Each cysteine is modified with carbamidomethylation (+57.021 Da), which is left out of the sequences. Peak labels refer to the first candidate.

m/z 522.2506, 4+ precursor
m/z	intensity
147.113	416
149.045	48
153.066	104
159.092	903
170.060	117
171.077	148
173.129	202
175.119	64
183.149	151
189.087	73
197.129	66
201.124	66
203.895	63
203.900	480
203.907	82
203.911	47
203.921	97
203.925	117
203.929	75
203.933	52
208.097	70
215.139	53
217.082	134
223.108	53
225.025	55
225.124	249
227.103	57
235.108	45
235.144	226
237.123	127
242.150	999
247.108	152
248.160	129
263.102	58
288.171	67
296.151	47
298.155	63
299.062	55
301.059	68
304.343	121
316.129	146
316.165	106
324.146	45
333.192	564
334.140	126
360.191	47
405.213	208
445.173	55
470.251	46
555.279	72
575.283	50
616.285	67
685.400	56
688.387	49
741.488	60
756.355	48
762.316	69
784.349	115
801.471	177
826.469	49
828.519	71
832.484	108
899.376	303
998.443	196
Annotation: 147.113 -> y1 +K | 333.192 -> y2 +W | 470.251 -> y3 +H | 616.285 -> y9^2 | 242.150 -> b2 +LQ | 405.213 -> b3 +Y | 756.355 -> b6 +STY | 316.165 -> y2-17 | 225.124 -> b2-17 | 575.283 -> b5-18 | 171.077 -> int. ST-18 | 189.087 -> int. ST | 296.151 -> int. HW-28 | 324.146 -> int. HW | 555.279 -> int. NRFH | 159.092 -> imm W
Best hit: LQYSTYVDNDNRFHWK - strong
Precursor error: +1.4 ppm | Residues whose order the peaks leave open: L1-Q2, S4-Y6, D8-F13

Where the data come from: Protein digestion was performed with trypsin. Mass spectrometer used: Q Exactive.